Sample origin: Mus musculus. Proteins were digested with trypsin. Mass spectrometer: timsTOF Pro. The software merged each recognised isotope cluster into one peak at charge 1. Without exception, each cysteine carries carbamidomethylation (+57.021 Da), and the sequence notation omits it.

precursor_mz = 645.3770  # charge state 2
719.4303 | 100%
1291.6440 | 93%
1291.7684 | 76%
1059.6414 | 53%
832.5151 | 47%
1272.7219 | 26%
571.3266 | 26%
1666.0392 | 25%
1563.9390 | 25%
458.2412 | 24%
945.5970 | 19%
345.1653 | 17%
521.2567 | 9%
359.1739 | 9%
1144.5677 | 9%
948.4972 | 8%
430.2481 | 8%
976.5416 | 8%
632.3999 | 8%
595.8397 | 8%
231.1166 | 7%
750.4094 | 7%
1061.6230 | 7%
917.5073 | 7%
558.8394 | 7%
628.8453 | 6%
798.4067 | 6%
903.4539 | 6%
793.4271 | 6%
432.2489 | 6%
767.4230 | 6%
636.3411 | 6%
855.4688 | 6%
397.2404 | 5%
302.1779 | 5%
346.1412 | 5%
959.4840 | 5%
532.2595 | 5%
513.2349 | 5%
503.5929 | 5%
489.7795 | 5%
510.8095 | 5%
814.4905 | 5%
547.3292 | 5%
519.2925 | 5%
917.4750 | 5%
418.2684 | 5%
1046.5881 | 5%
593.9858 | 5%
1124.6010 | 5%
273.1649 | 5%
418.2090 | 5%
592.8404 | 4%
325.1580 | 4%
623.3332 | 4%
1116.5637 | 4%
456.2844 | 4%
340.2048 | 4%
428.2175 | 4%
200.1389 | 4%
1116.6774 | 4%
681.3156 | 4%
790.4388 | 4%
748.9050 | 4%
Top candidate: VMNLISK(hib)LSAK
Estimated probability: 0.90
Modified residues: hydroxyisobutyrylation on K7
Chemical formula: C57H104N14O17S
Calculated monoisotopic mass: 1288.7425 Da
Precursor mass error: -2.3 ppm
Cleavages seen: 7 of 10
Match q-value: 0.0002
Neutral mass: 1288.739 Da
Order taken from the database: L8-K11
Marked peaks:
mz,ion
418.2684,y4
632.3999,y5 +K(hib)
719.4303,y6 +S
832.5151,y7 +I
945.5970,y8 +L
1059.6414,y9 +N
595.8397,y10(2+) +M
231.1166,b2 +VM
458.2412,b4 +NL
571.3266,b5 +I
200.1389,y2-H2O
855.4688,b7-NH3
430.2481,a4
359.1739,internal MNL